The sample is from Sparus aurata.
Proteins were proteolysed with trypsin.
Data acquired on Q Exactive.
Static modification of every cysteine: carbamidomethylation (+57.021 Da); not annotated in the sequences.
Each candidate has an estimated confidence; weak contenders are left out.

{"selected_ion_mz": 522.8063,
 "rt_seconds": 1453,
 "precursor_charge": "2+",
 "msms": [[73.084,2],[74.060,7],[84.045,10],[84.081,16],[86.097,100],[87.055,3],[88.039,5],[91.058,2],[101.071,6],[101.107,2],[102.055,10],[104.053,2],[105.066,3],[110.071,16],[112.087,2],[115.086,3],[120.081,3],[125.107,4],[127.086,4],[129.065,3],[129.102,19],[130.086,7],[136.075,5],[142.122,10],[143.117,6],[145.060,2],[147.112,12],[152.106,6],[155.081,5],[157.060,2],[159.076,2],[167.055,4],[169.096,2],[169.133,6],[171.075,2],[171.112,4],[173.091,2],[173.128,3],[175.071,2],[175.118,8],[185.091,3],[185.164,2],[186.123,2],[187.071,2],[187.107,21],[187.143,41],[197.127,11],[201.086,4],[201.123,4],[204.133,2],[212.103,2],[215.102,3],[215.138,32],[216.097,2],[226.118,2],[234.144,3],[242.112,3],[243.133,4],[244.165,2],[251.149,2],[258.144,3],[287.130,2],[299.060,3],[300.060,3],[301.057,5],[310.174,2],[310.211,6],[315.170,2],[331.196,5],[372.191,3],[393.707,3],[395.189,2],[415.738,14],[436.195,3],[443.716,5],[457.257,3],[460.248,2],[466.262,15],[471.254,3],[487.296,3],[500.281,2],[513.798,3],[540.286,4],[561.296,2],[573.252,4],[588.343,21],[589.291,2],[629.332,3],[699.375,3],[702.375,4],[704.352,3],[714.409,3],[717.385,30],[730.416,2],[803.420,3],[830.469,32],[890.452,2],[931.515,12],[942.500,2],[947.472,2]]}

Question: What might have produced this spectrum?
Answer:
1. LTLETRPSK - 99%

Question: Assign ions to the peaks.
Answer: 147.112 [y1]; 234.144 [y2]; 331.196 [y3]; 487.296 [y4]; 588.343 [y5]; 717.385 [y6]; 830.469 [y7]; 415.738 [y7++]; 931.515 [y8]; 466.262 [y8++]; 215.138 [b2]; 714.409 [b6]; 129.102 [y1-H2O]; 130.086 [y1-NH3]; 699.375 [y6-H2O]; 457.257 [y8-H2O++]; 197.127 [b2-H2O]; 310.211 [b3-H2O]; 187.143 [a2]; 513.798 [prec-H2O++]; 185.091 [internal PS]; 243.133 [internal LE]; 500.281 [internal LETR]; 74.060 [Imm-T]; 84.045 [Imm-E-H2O]; 84.081 [Imm-K-NH3]; 86.097 [Imm-L/I]; 101.107 [Imm-K]; 102.055 [Imm-E]; 112.087 [Imm-R-NH3]